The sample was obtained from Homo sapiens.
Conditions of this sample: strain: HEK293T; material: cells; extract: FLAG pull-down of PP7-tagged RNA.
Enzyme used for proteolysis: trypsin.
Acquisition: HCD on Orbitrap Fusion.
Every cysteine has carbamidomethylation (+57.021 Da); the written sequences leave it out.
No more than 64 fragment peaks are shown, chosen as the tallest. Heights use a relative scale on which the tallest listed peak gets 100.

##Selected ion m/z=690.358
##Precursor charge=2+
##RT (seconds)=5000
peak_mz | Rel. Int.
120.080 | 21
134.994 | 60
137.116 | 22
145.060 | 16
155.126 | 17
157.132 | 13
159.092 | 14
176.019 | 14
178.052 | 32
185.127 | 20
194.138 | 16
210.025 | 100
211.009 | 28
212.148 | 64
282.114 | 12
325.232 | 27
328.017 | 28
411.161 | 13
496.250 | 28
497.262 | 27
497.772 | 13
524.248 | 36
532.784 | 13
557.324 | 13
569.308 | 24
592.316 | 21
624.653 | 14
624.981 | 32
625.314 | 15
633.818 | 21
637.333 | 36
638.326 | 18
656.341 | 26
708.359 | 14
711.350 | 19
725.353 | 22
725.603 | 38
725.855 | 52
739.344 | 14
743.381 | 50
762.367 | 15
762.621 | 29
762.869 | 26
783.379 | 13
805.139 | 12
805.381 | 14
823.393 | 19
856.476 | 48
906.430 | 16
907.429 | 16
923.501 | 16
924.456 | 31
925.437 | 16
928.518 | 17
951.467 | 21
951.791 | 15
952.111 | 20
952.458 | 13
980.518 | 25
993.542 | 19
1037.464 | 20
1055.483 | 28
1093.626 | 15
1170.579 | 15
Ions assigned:
212.148  y2
743.381  y7
856.476  y8
637.333  b6
524.248  b5
924.456  b9
496.250  a5
1055.483  b10
325.232  y3
497.262  y9^2
137.116  y1-H2O
633.818  y12^2
1037.464  b10-H2O
993.542  y9
823.393  b8
155.126  y1
907.429  b9-H2O+i
194.138  y2-H2O
906.430  b9-H2O
625.314  y12-NH3^2
708.359  b7
805.381  b8-H2O
532.784  y10^2
411.161  int(SDAH)
557.324  y5
ID: ISDAHLADTMIGK(+8)
Reliability: 0.99
Other possibilities: none
Modifications: a heavy SILAC label on K13
Chemical formula: C52[13C]6H98N14[15N]2O20S
Explained intensity: 40%
Protein: Spindlin-1 (SPIN1, Q9Y657)
Precursor neutral mass: 1378.701 Da
Order not shown by the fragments: S2-D3